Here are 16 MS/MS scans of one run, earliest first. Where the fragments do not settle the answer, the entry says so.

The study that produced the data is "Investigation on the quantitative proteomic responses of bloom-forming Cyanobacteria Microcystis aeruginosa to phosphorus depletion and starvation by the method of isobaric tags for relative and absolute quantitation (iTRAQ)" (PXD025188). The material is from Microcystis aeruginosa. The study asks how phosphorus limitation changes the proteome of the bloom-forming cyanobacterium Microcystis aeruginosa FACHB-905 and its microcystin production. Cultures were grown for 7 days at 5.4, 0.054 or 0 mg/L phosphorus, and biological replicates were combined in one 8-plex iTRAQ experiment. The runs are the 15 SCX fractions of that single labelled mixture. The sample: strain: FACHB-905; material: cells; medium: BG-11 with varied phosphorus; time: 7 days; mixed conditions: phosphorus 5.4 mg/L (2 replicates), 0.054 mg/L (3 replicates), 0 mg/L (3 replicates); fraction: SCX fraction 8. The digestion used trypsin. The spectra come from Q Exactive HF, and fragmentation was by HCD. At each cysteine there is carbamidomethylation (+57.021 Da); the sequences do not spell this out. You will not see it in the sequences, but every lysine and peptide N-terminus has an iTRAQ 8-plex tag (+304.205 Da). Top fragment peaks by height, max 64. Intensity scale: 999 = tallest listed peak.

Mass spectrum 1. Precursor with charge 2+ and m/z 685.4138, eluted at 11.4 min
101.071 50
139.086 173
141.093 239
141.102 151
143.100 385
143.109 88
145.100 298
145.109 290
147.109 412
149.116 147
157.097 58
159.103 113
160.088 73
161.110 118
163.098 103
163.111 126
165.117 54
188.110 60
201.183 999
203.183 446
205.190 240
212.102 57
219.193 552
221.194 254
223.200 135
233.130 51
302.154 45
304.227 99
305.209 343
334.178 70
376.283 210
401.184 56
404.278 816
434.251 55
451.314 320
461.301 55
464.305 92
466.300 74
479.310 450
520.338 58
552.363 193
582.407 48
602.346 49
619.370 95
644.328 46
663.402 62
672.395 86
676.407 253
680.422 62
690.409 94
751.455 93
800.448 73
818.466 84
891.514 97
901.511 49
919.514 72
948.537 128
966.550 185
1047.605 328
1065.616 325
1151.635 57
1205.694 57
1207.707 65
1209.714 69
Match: VGSAAQTK, probability 0.99
Modifications: only the fixed ones
Intensity explained: 31%
Bonds covered: 6 of 7
Peak assignments:
101.071: imm. Q
305.209: cleaved tag
376.283: a1
404.278: b1
451.314: y1
461.301: b2
520.338: a3
552.363: y2
619.370: b4
663.402: y3-NH3
672.395: b5-H2O
676.407: parent-H2O^2+
680.422: y3
690.409: b5
751.455: y4
800.448: b6-H2O
818.466: b6
891.514: y6-H2O
901.511: b7-H2O
919.514: b7
948.537: y7-H2O
966.550: y7

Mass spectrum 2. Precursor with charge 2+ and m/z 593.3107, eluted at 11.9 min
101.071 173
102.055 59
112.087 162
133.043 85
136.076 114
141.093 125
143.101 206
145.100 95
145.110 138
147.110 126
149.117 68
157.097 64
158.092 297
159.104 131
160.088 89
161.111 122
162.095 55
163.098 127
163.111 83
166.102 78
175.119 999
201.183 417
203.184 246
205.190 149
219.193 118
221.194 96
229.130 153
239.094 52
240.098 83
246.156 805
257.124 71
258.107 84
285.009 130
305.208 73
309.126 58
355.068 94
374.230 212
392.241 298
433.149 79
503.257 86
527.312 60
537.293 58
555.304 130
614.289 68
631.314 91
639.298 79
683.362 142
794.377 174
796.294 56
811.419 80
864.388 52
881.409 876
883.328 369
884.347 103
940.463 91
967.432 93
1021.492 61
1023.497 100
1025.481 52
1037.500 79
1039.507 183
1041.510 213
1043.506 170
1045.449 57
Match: SYQQEAR, probability 0.99
Modifications: only the fixed ones
Intensity explained: 40%
Bonds covered: 6 of 6
Peak assignments:
101.071: imm. Q
102.055: imm. E
112.087: imm. R-NH3
136.076: imm. Y
158.092: y1-NH3
175.119: y1
229.130: y2-NH3
246.156: y2
392.241: b1
503.257: y4
527.312: a2
537.293: b2-H2O
555.304: b2
614.289: y5-NH3
631.314: y5
683.362: b3
794.377: y6
811.419: b4
940.463: b5

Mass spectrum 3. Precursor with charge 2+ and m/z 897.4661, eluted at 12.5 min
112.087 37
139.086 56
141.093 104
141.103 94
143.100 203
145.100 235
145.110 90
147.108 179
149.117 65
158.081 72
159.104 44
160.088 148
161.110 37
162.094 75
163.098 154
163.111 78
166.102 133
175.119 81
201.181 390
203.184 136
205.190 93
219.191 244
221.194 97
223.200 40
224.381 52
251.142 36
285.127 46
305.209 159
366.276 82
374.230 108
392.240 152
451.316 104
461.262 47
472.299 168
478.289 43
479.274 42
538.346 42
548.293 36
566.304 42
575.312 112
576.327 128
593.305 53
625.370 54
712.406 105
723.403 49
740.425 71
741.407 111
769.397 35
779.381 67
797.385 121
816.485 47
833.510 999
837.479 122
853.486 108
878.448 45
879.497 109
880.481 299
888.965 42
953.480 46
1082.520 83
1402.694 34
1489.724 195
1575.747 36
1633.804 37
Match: SSSSGSVGESSSK, probability 0.99
Modifications: only the fixed ones
Intensity explained: 22%
Bonds covered: 9 of 12
Peak assignments:
305.209: cleaved tag
392.240: b1
451.316: y1
461.262: b2-H2O
479.274: b2
538.346: y2
548.293: b3-H2O
566.304: b3
625.370: y3
712.406: y4
769.397: a6
779.381: b6-H2O
797.385: b6
878.448: b7-H2O
880.481: y6-H2O
888.965: parent-NH3^2+
953.480: b8
1082.520: b9
1402.694: y12

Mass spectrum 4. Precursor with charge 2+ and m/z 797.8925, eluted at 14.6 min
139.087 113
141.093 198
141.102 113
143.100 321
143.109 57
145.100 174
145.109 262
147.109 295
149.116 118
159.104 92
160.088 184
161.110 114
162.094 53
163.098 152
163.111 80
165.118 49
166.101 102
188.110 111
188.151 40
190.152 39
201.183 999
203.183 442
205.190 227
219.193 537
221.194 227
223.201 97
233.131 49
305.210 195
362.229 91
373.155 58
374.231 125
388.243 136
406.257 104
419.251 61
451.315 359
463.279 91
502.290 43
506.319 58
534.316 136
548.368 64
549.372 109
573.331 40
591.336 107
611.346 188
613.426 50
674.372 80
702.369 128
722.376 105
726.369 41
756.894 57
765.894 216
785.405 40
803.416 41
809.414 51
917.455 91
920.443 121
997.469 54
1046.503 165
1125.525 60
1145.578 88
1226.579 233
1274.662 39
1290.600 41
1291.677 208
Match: TGAGMM[+15.9949]DCK, probability 0.85
Modifications: oxidation on M6
Intensity explained: 21%
Bonds covered: 8 of 8
Peak assignments:
305.210: cleaved tag
406.257: b1
451.315: y1
463.279: b2
506.319: a3
534.316: b3
573.331: b4-H2O
591.336: b4
611.346: y2
722.376: b5
726.369: y3
765.894: parent-CH4SO^2+
920.443: b7-CH4SO
997.469: y6-CH4SO
1125.525: y8-CH4SO

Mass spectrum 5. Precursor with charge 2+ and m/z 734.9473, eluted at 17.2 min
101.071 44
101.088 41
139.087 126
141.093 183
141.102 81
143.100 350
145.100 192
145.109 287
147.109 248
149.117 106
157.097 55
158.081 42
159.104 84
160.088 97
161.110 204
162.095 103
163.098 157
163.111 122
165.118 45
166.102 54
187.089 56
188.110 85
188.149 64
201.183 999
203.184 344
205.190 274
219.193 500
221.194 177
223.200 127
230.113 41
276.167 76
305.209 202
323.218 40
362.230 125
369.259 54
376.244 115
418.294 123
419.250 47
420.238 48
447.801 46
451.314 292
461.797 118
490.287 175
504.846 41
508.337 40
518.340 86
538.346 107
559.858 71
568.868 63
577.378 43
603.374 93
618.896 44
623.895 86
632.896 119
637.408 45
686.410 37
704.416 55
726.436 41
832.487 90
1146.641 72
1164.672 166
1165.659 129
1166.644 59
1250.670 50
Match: GQLTQVSK, probability 0.90
Modifications: only the fixed ones
Intensity explained: 16%
Bonds covered: 7 of 7
Peak assignments:
101.071: imm. Q
305.209: cleaved tag
362.230: b1
451.314: y1
490.287: b2
538.346: y2
603.374: b3
637.408: y3
686.410: b4-H2O
704.416: b4
726.436: parent-NH3^2+
832.487: b5

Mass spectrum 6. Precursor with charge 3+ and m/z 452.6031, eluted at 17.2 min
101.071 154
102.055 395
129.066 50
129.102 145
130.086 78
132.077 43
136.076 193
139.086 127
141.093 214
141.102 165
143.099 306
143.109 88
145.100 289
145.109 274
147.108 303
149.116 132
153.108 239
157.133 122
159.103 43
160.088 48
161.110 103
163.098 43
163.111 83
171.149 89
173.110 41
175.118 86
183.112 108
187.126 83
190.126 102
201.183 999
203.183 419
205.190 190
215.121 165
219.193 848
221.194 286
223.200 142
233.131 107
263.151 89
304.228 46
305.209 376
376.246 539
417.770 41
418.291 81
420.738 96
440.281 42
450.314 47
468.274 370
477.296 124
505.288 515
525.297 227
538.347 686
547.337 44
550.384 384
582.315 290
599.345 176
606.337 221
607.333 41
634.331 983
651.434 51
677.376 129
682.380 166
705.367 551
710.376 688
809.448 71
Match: AEEAISK, probability 0.55
Peak assignments:
102.055: imm. E
305.209: cleaved tag
376.246: b1
477.296: a2
505.288: b2
538.347: y2
606.337: a3
634.331: b3
651.434: y3
677.376: a4
705.367: b4

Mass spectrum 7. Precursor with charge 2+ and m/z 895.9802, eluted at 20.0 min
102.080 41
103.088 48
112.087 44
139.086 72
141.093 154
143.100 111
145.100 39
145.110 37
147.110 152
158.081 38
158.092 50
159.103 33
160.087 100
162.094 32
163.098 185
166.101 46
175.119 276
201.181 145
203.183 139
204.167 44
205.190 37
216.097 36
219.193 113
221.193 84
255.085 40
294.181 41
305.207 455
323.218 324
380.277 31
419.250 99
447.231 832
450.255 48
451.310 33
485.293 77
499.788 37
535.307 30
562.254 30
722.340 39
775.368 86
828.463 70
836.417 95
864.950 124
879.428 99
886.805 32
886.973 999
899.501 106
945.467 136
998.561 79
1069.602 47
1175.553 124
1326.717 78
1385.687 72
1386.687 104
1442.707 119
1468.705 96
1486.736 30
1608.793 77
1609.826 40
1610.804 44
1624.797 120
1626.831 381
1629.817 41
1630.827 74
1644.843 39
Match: TPLTEAVAAADSQGR, probability 0.99
Modifications: only the fixed ones
Intensity explained: 43%
Bonds covered: 7 of 14
Peak assignments:
112.087: imm. R-NH3
158.092: y1-NH3
175.119: y1
447.231: y4
485.293: b2-H2O
562.254: y5
775.368: y8
828.463: b5-H2O
886.973: parent-H2O^2+
899.501: b6-H2O
945.467: y10
998.561: b7-H2O
1069.602: b8-H2O
1175.553: y12
1326.717: b11-H2O
1385.687: y14
1386.687: y14 isotope

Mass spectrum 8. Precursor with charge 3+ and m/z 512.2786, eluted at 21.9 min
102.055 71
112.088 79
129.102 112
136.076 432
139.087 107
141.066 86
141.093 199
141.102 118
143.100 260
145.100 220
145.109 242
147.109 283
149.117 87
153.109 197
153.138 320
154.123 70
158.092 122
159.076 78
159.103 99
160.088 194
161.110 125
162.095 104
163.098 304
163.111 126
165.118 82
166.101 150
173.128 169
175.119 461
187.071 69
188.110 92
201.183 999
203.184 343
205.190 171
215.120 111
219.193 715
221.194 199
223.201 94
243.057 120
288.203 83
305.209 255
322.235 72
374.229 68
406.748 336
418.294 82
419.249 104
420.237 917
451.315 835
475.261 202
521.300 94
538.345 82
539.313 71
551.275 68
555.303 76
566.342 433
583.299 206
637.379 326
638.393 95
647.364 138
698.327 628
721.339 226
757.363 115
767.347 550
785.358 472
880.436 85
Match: DYDSLADK, probability 0.95
Modifications: only the fixed ones
Intensity explained: 38%
Bonds covered: 7 of 7
Peak assignments:
136.076: imm. Y
305.209: cleaved tag
419.249: y5^2+
420.237: b1
451.315: y1
555.303: a2
566.342: y2
583.299: b2
637.379: y3
698.327: b3
757.363: a4
767.347: b4-H2O
785.358: b4
880.436: b5-H2O

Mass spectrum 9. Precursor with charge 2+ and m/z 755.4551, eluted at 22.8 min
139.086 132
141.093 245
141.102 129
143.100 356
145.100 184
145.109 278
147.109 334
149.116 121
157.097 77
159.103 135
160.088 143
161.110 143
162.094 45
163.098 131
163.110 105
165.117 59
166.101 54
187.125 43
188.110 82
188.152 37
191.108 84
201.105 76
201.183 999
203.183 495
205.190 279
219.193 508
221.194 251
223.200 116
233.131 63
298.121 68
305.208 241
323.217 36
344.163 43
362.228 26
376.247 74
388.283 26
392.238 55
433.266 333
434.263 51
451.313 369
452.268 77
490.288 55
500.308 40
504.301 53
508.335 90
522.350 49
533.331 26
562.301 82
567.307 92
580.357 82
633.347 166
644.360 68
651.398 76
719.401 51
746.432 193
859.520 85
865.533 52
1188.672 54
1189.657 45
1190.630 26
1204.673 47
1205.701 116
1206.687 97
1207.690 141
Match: QLAELAEK, probability 0.90
Modifications: only the fixed ones
Intensity explained: 13%
Bonds covered: 5 of 7
Peak assignments:
433.266: b1
451.313: y1
580.357: y2
651.398: y3
746.432: b4
859.520: b5

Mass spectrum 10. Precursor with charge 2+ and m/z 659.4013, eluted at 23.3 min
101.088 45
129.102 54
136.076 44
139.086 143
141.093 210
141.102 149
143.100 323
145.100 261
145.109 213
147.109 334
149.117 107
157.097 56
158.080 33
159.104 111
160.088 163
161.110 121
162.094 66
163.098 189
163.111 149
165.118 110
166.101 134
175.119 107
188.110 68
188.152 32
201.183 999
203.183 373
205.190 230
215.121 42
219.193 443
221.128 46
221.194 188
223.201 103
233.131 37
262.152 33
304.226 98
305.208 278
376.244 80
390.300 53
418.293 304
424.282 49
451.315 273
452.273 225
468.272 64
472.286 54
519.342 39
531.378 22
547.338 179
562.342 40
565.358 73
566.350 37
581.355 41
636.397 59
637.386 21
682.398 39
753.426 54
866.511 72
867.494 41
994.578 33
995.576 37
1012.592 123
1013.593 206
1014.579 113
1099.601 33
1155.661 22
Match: FLASGSK, probability 0.30
Peak assignments:
305.208: cleaved tag
424.282: a1
451.315: y1
452.273: b1
547.338: b2-H2O
565.358: b2
636.397: b3
682.398: y4
753.426: y5
866.511: y6
867.494: b6

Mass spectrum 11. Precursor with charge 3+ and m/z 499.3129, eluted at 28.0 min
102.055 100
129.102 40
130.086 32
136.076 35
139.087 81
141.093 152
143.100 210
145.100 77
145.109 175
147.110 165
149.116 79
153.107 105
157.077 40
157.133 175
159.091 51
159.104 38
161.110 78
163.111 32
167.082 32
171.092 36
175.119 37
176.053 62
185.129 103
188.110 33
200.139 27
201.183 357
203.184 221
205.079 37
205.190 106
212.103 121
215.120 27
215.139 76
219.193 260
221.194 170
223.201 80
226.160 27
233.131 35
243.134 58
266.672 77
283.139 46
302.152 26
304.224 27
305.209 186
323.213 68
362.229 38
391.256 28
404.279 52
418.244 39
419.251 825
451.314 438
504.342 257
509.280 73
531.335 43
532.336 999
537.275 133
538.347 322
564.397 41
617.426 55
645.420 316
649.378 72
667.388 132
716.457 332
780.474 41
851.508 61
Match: NLIALESK, probability 0.99
Modifications: only the fixed ones
Intensity explained: 55%
Bonds covered: 7 of 7
Peak assignments:
102.055: imm. E
157.133: internal IA-CO
185.129: internal IA
215.139: internal LE-CO
226.160: y1^2+
243.134: internal LE
305.209: cleaved tag
391.256: a1
419.251: b1
451.314: y1
504.342: a2
532.336: b2
538.347: y2
617.426: a3
645.420: b3
649.378: y3-H2O
667.388: y3
716.457: b4
780.474: y4
851.508: y5

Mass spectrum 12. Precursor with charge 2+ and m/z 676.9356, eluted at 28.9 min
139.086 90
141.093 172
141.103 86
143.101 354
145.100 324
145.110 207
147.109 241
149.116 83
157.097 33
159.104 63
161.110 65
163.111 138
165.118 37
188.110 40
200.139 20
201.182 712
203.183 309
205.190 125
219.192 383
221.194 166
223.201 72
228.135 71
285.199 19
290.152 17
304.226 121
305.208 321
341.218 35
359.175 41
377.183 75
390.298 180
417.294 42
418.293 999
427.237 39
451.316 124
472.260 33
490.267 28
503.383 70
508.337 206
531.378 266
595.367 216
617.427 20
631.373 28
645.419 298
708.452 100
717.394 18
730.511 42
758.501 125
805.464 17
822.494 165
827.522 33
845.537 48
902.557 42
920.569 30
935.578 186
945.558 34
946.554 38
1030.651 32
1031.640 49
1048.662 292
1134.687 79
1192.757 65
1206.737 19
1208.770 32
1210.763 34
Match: LINLSGK, probability 0.99
Modifications: only the fixed ones
Intensity explained: 41%
Bonds covered: 6 of 6
Peak assignments:
305.208: cleaved tag
341.218: internal INL
390.298: a1
418.293: b1
451.316: y1
503.383: a2
508.337: y2
531.378: b2
595.367: y3
617.427: a3
645.419: b3
708.452: y4
730.511: a4
758.501: b4
805.464: y5-NH3
822.494: y5
827.522: b5-H2O
845.537: b5
902.557: b6
935.578: y6

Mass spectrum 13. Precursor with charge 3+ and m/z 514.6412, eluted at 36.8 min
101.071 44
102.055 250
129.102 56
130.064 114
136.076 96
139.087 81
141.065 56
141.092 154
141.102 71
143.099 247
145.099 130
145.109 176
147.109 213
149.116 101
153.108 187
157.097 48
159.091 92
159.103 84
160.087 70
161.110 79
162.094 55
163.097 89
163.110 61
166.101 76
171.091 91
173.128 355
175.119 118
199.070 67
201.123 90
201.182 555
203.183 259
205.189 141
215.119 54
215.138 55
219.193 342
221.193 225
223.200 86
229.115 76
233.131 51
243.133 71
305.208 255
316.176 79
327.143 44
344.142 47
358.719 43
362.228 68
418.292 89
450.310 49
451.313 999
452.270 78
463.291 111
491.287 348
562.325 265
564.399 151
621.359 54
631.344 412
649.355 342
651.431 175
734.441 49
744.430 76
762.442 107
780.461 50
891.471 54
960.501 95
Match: WASLESLK, probability 0.98
Modifications: only the fixed ones
Intensity explained: 42%
Bonds covered: 7 of 7
Peak assignments:
102.055: imm. E
159.091: imm. W
305.208: cleaved tag
451.313: y1
463.291: a1
491.287: b1
562.325: b2
564.399: y2
621.359: a3
631.344: b3-H2O
649.355: b3
651.431: y3
734.441: a4
744.430: b4-H2O
762.442: b4
780.461: y4
891.471: b5
960.501: b6-H2O

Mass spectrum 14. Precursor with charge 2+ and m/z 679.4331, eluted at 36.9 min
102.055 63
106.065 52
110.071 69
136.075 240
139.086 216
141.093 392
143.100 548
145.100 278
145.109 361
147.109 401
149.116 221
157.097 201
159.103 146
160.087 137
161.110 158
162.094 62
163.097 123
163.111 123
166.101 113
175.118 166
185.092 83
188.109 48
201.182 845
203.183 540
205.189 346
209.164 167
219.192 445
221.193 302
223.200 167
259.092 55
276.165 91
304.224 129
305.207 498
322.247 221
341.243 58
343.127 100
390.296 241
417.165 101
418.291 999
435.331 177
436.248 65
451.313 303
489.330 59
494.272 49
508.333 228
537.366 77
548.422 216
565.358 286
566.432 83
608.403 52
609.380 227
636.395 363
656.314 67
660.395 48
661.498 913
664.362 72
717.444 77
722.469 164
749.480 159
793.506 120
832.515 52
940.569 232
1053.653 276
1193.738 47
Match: IFALTGK, probability 0.99
Modifications: only the fixed ones
Intensity explained: 29%
Bonds covered: 6 of 6
Peak assignments:
305.207: cleaved tag
390.296: a1
418.291: b1
451.313: y1
508.333: y2
537.366: a2
565.358: b2
608.403: a3
609.380: y3
636.395: b3
722.469: y4
749.480: b4
793.506: y5
832.515: b5-H2O
940.569: y6

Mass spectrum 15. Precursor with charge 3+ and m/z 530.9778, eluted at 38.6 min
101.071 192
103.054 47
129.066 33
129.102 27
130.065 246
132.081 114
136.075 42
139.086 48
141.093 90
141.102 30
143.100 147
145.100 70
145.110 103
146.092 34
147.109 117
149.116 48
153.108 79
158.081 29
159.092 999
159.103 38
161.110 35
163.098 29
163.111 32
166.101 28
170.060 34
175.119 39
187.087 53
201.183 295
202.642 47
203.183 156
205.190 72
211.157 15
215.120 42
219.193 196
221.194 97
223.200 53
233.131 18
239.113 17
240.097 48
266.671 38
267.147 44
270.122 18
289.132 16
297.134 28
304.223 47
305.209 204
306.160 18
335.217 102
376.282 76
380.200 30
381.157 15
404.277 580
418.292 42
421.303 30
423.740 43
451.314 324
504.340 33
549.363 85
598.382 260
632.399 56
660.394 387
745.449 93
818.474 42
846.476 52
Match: VQQWFFK, probability 0.95
Modifications: only the fixed ones
Intensity explained: 51%
Bonds covered: 5 of 6
Peak assignments:
101.071: imm. Q
159.092: imm. W
305.209: cleaved tag
376.282: a1
404.277: b1
451.314: y1
504.340: a2
598.382: y2
632.399: a3
660.394: b3
745.449: y3
818.474: a4
846.476: b4

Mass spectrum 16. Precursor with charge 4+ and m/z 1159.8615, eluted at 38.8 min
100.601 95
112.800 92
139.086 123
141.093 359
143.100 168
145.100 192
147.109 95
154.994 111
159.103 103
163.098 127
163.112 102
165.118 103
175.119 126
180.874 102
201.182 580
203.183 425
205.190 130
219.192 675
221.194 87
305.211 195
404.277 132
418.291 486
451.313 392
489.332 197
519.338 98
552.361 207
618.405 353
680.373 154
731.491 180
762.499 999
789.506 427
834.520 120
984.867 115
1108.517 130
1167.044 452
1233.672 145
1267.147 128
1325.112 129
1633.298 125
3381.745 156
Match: no confident match